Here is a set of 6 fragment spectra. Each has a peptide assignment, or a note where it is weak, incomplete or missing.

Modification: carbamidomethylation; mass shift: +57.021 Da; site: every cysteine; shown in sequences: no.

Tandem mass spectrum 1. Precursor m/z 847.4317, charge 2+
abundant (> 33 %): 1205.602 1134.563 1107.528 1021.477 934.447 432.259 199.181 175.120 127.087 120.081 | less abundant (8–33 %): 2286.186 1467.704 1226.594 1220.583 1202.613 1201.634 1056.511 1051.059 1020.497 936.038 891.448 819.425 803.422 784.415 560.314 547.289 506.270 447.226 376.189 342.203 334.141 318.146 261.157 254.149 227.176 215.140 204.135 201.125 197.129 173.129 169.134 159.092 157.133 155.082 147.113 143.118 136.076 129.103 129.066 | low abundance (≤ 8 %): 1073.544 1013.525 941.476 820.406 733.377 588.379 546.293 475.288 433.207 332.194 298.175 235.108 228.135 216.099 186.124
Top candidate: IIDFALSNCLN[+0.9840]SGIR (prob. 45%); alternatively IIDFALSNCIN[+0.9840]SGIR (prob. 45%)
The I/L forms fit the peaks equally well.
Ion assignments, taking the likeliest candidate:
- imm(F), 120.081
- int LS-CO, 173.129
- y(1), 175.120
- a(2), 199.181
- int LS, 201.125
- b(2), 227.176
- int DFA, 334.141
- b(3), 342.203
- int IDF, 376.189
- y(4), 432.259
- int IDFA, 447.226
- y(5), 547.289
- b(5), 560.314
- y(7), 820.406
- y(8), 934.447
- y(9), 1021.477
- y(10), 1134.563
- y(11), 1205.602
- y(13), 1467.704

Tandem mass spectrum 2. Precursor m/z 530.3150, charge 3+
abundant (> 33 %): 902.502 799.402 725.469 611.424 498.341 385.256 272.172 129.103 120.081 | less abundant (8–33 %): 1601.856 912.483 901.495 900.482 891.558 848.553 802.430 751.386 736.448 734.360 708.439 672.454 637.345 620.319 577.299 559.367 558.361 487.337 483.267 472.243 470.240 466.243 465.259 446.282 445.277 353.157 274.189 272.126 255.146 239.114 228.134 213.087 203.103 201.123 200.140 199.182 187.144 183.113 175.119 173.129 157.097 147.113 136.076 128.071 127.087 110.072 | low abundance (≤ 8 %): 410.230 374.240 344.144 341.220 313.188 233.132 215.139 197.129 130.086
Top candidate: THNLK[+43.0058]NINLIIPR (prob. 90%)
Mass error: +1.4 ppm | Bond coverage: 11 of 12
Ion assignments:
- imm(H), 110.072
- y(1), 175.119
- int NL-CO, 200.140
- int NL, 228.134
- b(2), 239.114
- y(2)-NH3, 255.146
- y(2), 272.172
- int INL, 341.220
- b(3), 353.157
- y(3), 385.256
- b(4), 466.243
- y(4), 498.341
- y(5), 611.424
- b(5)-NH3, 620.319
- b(5), 637.345
- y(6)-NH3, 708.439
- y(6), 725.469
- b(6)-NH3, 734.360
- b(6), 751.386

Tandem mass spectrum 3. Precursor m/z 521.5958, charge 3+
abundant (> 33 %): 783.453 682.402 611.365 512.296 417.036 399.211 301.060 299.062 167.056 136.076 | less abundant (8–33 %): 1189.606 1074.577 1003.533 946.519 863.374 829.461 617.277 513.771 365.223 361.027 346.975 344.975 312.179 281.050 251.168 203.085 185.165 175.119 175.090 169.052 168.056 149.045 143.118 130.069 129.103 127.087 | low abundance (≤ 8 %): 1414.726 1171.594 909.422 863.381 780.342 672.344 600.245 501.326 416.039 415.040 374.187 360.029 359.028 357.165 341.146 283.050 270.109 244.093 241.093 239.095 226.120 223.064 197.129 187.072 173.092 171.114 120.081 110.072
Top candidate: MAK[+43.0058]DAGYTAVISHR (prob. 65%); alternatively [+43.0058]-MAKDAGYTAVISHR (prob. 25%)
These differ only in where the modification sits.
Ion assignments, taking the likeliest candidate:
- imm(H), 110.072
- imm(Y), 136.076
- int AV-CO, 143.118
- int AV, 171.114
- int TA, 173.092
- a(2), 175.090
- y(1), 175.119
- int DA, 187.072
- b(2), 203.085
- int DAG, 244.093
- y(2), 312.179
- b(3), 374.187
- y(3), 399.211
- y(4), 512.296
- b(6)-NH3, 600.245
- y(5), 611.365
- b(6), 617.277
- y(12)-NH3^2, 672.344
- y(6), 682.402
- b(7), 780.342
- y(7), 783.453
- b(8)-H2O, 863.374
- y(8), 946.519
- y(9), 1003.533
- y(10), 1074.577
- y(11)-H2O, 1171.594
- y(11), 1189.606

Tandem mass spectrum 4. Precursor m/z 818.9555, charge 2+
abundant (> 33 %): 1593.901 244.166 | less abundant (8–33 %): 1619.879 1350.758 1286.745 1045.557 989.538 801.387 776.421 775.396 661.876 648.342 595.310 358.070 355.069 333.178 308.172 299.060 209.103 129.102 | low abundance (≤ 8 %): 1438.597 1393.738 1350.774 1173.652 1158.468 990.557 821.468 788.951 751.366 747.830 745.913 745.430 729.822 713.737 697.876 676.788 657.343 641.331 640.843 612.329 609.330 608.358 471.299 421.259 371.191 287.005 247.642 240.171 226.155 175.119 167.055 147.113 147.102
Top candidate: AHVIK[+43.0058]SHHNVGGLPK (prob. 85%)
Mass error: +0.4 ppm | Bond coverage: 10 of 14
Ion assignments:
- y(1)-H2O, 129.102
- y(1), 147.113
- b(2), 209.103
- y(2)-H2O, 226.155
- y(2), 244.166
- b(3), 308.172
- b(4), 421.259
- y(5), 471.299
- b(11)^2, 612.329
- b(12)^2, 640.843
- b(14)^2, 745.913
- y(8), 821.468
- y(10), 1045.557
- b(13), 1393.738

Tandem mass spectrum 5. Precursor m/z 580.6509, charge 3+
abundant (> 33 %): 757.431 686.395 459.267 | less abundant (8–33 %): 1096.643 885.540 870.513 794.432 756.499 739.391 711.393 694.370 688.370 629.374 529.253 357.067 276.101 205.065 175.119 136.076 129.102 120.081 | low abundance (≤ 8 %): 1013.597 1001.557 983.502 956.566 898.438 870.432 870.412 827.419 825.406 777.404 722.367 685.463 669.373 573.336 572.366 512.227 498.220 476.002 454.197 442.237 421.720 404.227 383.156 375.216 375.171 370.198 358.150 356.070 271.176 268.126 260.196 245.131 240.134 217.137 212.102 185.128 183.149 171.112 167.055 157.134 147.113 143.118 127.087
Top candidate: GYHK[+43.0058]PIMLAGGIGNIR (prob. 90%)
Mass error: +0.4 ppm | Bond coverage: 9 of 15
Ion assignments:
- imm(Y), 136.076
- int GI-CO, 143.118
- int LA-CO, 157.134
- int GI, 171.112
- y(1), 175.119
- int LA, 185.128
- int IM-CO, 217.137
- int IM, 245.131
- y(2)-NH3, 271.176
- b(3), 358.150
- b(6)^2, 370.198
- y(4)-NH3, 442.237
- y(4), 459.267
- b(4)-NH3, 512.227
- b(4), 529.253
- y(6), 629.374
- y(7)-NH3, 669.373
- y(7), 686.395
- a(6), 711.393
- b(6)-NH3, 722.367
- b(6), 739.391
- y(8), 757.431
- b(7), 870.432
- y(9), 870.513
- b(8), 983.502
- y(10), 1001.557

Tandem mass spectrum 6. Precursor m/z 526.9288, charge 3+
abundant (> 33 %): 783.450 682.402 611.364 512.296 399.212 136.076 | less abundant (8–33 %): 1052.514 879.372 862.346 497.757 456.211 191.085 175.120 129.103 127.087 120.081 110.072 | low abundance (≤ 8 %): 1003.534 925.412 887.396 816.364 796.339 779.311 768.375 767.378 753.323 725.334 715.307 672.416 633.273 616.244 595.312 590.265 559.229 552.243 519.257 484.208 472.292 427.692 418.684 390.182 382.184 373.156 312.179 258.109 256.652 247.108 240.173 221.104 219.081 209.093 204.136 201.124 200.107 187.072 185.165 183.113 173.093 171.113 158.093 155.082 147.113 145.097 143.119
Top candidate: M[+15.9949]AK[+43.0058]DAGYTAVISHR (prob. 75%); alternatively [+43.0058]-M[+15.9949]AKDAGYTAVISHR (prob. 15%)
These differ only in where the modification sits.
Ion assignments, taking the likeliest candidate:
- imm(H), 110.072
- imm(Y), 136.076
- int AV-CO, 143.119
- int TA-CO, 145.097
- b(2)-CH4SO, 155.082
- y(1)-NH3, 158.093
- int AV, 171.113
- int TA, 173.093
- y(1), 175.120
- int IS-H2O, 183.113
- int DA, 187.072
- a(2), 191.085
- y(3)^2, 200.107
- int IS, 201.124
- b(2), 219.081
- y(4)^2, 256.652
- y(2), 312.179
- b(3)-NH3, 373.156
- y(3)-NH3, 382.184
- b(3), 390.182
- y(3), 399.212
- y(4), 512.296
- y(5), 611.364
- b(6)-NH3, 616.244
- b(6), 633.273
- y(6), 682.402
- b(7)-NH3, 779.311
- y(7), 783.450
- b(7), 796.339
- b(8)-H2O, 879.372
- y(9), 1003.534

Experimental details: Taxonomy: Enterobacter cloacae. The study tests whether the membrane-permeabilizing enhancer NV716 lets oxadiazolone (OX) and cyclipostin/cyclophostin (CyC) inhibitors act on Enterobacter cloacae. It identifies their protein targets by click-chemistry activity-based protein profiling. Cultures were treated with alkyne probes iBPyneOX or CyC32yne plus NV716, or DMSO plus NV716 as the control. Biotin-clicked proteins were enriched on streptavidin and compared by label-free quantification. The proteins were cleaved with trypsin. The experiment used Q Exactive Plus as its mass spectrometer. Peaks come from MaxQuant's processed lists, in which most multiply charged fragments are given as 1+.